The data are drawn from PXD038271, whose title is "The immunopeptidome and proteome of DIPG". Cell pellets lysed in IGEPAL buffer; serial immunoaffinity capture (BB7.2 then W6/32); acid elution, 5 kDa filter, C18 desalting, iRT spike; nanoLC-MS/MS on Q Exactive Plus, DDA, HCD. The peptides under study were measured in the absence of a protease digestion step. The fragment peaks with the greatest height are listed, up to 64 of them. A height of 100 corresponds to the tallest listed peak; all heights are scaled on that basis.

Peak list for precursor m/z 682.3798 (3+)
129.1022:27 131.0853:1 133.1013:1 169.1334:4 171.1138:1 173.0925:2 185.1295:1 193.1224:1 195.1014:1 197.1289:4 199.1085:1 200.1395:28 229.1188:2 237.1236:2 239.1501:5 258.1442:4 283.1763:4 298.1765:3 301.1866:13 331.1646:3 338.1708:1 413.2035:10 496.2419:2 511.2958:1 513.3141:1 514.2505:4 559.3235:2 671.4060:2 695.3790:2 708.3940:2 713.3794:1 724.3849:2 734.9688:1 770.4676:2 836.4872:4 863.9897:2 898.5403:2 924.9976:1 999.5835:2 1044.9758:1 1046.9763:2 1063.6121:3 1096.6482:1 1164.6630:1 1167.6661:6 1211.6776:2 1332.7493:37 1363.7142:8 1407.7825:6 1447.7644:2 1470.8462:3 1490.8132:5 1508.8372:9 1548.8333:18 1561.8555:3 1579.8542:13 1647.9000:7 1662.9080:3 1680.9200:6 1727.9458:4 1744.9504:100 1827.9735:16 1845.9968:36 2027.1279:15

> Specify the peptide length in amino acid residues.
Residues: 20.

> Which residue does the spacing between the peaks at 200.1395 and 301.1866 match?
The peaks are 101.0471 apart, matching threonine (T) with residue mass 101.0477.

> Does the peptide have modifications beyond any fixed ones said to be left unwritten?
No, none to report.

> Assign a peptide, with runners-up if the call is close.
AKTPVTDPATGAVKEKITAF (99%)

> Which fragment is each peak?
[(1744.9504, "y(17)"), (1332.7493, "y(13)"), (1845.9968, "y(18)"), (200.1395, "b(2)"), (1548.8333, "y(15)"), (1827.9735, "y(18)-H2O"), (301.1866, "b(3)"), (413.2035, "internal-PVTD"), (1647.9000, "y(16)"), (258.1442, "internal-KE"), (836.4872, "y(7)"), (197.1289, "internal-PV"), (283.1763, "b(3)-H2O"), (169.1334, "internal-PV-CO"), (298.1765, "internal-TPV"), (1063.6121, "y(10)"), (173.0925, "internal-AT"), (237.1236, "y(2)"), (695.3790, "b(7)-H2O"), (1447.7644, "y(14)"), (708.3940, "y(6)"), (724.3849, "y(14)++"), (713.3794, "b(7)"), (338.1708, "y(3)"), (1164.6630, "y(11)"), (199.1085, "internal-TP"), (171.1138, "internal-AV")]

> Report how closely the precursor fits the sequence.
Expected m/z 682.3808; deviation -1.4 ppm.

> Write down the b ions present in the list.
b2, b3 and b7.

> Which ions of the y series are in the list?
y2, y3, y6, y7, y10, y11, y13, y14, y15, y16, y17 and y18.

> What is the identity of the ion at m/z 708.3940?
The ion y(6) gives the peak at m/z 708.3940; it corresponds to the last 6 residues (EKITAF), charge 1+.